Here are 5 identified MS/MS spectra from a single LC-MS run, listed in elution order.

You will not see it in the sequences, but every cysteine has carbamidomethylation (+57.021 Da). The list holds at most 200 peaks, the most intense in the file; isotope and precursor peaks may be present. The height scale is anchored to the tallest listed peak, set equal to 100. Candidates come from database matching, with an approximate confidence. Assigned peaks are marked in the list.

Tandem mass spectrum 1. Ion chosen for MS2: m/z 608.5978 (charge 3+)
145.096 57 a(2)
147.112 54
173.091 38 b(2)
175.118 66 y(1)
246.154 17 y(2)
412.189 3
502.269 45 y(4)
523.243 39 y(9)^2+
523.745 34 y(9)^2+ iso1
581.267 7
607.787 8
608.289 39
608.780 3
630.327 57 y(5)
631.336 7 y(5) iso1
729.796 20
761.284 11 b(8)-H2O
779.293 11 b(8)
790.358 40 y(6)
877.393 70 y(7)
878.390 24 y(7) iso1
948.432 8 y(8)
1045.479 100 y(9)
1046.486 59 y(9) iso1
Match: TAGSSCNTPASCQQQAR
Estimated confidence: 99%

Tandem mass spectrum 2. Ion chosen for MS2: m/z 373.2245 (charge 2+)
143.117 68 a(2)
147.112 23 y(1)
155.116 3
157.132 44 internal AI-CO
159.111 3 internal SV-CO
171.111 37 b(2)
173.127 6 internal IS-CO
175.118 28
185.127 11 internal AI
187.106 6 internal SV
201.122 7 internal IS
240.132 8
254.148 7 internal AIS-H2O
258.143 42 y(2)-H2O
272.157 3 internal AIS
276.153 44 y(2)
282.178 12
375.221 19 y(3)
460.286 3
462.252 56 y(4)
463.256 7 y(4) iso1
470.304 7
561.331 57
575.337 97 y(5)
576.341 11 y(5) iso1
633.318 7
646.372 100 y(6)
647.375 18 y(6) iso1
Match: VAISVEK
Estimated confidence: 90%

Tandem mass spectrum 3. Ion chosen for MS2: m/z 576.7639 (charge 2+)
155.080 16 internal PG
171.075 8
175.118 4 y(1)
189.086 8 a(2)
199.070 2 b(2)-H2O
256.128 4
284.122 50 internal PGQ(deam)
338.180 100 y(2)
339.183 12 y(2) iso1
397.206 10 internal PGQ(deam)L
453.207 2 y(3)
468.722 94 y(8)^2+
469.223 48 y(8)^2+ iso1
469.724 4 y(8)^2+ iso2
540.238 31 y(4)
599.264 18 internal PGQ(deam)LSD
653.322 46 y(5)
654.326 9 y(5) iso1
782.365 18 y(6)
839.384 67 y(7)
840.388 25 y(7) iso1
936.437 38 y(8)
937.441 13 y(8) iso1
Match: ESPGQ(deam)LSDYR
Estimated confidence: 99%

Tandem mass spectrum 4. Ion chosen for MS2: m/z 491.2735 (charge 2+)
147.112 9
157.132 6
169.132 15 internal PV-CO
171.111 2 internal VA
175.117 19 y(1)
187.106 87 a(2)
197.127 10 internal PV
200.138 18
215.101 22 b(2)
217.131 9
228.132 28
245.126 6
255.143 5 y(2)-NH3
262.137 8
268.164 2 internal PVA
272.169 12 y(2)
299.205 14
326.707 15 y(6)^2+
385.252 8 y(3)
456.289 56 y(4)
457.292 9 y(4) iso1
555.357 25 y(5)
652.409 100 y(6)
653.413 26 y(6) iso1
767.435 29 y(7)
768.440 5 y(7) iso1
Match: N(deam)VN(deam)PVALPR
Estimated confidence: 98%

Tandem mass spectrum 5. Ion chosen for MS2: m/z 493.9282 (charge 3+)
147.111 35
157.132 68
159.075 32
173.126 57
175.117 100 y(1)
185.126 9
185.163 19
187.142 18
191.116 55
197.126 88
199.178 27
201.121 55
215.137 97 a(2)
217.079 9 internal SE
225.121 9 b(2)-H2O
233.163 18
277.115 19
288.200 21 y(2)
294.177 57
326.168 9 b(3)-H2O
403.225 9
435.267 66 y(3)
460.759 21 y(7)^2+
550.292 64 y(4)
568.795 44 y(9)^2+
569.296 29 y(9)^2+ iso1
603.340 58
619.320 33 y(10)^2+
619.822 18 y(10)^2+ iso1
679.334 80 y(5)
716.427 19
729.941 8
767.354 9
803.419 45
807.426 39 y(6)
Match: ELTSELKEN(deam)FIR
Estimated confidence: 99%

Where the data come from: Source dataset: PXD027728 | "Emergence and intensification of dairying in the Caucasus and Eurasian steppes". Sample species: Homo sapiens. The study examines ancient dental calculus proteomes from 45 individuals spanning the Neolithic to Greco-Roman periods in the Pontic-Caspian steppe and neighbouring regions. The aim is to trace the emergence and intensification of dairying among early steppe pastoralists, with extraction blanks processed alongside the samples. Sample conditions: material: dental calculus. Digestion: trypsin. Instrument for these spectra: Q Exactive.